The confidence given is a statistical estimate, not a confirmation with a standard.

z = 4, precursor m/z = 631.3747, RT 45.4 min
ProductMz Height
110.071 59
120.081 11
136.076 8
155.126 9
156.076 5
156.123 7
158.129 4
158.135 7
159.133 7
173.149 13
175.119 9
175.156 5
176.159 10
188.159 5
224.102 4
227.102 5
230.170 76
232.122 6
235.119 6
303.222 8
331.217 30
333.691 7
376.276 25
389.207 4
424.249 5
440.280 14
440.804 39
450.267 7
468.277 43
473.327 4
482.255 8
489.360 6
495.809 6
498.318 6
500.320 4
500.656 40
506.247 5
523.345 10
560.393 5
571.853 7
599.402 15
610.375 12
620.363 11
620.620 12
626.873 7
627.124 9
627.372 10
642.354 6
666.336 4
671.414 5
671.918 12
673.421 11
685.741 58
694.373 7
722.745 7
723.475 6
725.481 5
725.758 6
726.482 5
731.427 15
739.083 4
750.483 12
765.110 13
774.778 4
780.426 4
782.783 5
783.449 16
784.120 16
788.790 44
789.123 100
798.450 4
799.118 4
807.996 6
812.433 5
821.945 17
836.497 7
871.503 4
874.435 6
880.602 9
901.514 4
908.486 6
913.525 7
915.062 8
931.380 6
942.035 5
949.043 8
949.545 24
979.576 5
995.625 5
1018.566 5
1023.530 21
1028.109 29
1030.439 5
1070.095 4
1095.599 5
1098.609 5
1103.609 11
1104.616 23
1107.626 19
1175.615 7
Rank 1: (+229.16)-THPETLDK(+229.16)FDK(+229.16)FK(+229.16), 0.99
Elemental formula: C106[13C]16H192N22[15N]4O30 | Monoisotopic mass: 2521.4716 Da | Precursor error: -0.7 ppm | Explained intensity: 51% | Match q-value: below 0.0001 | Protein: Myoglobin (Mb, P04247) | Position in protein: 36-48 | Residues the ladder does not order: T5-L6
Ion assignments: 110.07 H immonium; 120.08 F immonium; 227.10 int PE; 230.17 cleaved tag; 235.12 int HP; 303.22 a1; 331.22 b1; 376.28 y1; 389.21 b5-H2O++; 440.28 a2; 440.80 y3++; 450.27 b2-H2O; 468.28 b2; 498.32 y4++; 500.66 y6+++; 523.35 y2; 571.85 y5++; 610.38 y9+++; 620.36 int DK(+229.16)F; 626.87 precursor-H2O++++; 627.12 precursor-NH3++++; 627.37 precursor-NH3++++ M+1; 685.74 y11+++; 694.37 b4; 731.43 y12+++; 750.48 y6++; 808.00 y7++; 821.95 b10++; 880.60 y3; 913.53 int PETLDK(+229.16); 915.06 y9++; 979.58 y10++; 995.63 y4; 1023.53 b7; 1028.11 y11++

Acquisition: Organism of origin: Mus musculus. Sample details: strain: C57BL/6N; sex: male and female mixed in TMT set. Proteins were subjected to digestion with trypsin. Instrument used: Orbitrap Exploris 240. Fragmentation used: HCD.